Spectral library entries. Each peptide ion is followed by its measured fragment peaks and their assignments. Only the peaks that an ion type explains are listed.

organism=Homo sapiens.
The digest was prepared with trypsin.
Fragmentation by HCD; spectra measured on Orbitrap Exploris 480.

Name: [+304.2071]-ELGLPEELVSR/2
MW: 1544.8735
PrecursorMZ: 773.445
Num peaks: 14
112.087 22 imm. R-NH3
158.092 25 y1-NH3
175.119 100 y1
305.215 98 cleaved tag
356.146 37 int. PEE
406.263 20 a1
434.257 48 b1
469.229 35 int. LPEE
474.304 39 y4
603.347 29 y5
604.365 25 b3
717.447 51 b4
829.442 33 y7
1112.634 38 y10
Match confidence: very strong, 99%